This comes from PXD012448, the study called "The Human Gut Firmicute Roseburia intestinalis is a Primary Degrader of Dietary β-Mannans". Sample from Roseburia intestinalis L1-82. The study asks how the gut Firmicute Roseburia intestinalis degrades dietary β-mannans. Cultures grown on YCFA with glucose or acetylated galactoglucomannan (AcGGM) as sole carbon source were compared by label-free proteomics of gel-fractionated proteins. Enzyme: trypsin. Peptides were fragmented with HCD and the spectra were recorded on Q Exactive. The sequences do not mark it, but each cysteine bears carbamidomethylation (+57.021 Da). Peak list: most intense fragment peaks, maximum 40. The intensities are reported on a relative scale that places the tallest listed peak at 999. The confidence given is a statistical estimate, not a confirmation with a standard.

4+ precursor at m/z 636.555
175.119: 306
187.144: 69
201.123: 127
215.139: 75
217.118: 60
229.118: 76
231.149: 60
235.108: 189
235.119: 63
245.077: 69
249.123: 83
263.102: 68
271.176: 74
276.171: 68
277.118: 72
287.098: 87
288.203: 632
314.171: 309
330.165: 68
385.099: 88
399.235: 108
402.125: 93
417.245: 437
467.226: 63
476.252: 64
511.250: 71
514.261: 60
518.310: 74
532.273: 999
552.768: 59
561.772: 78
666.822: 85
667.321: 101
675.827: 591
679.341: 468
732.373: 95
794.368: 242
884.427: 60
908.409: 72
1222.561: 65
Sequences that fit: {"KFEAFNFHTIDIN(deam)GNDFDEIR": "70%", "KFEAFNFHTIDINGNDFDEIR with an M+1 precursor": "25%"}
A deamidated peptide is hard to tell from a heavier isotope of the unmodified one.
Protein: Transketolase 1 (tktA, C7GFA3)
Residues: 196-216
Taxon: Roseburia intestinalis
Annotated peaks (best match):
175.119: 306 [y1]
187.144: 69 [internal TI-CO]
201.123: 127 [internal ID-CO]
215.139: 75 [internal TI]
217.118: 60 [none]
229.118: 76 [internal ID]
231.149: 60 [none]
235.108: 189 [internal DF-CO]
235.119: 63 [none]
245.077: 69 [internal DE]
249.123: 83 [internal FE-CO]
263.102: 68 [internal DF]
271.176: 74 [y2-NH3]
276.171: 68 [b2]
277.118: 72 [internal FE]
287.098: 87 [internal N(deam)GN]
288.203: 632 [y2]
314.171: 309 [none]
330.165: 68 [internal TID]
385.099: 88 [none]
399.235: 108 [y3-H2O]
402.125: 93 [internal N(deam)GND]
417.245: 437 [y3]
467.226: 63 [internal HTID]
476.252: 64 [b4]
511.250: 71 [b8^2+]
514.261: 60 [y4-H2O]
518.310: 74 [none]
532.273: 999 [y4]
552.768: 59 [b9-H2O^2+]
561.772: 78 [b9^2+]
666.822: 85 [b11-H2O^2+]
667.321: 101 [b11-NH3^2+]
675.827: 591 [b11^2+]
679.341: 468 [y5]
732.373: 95 [b12^2+]
794.368: 242 [y6]
884.427: 60 [b7]
908.409: 72 [y7]
1222.561: 65 [none]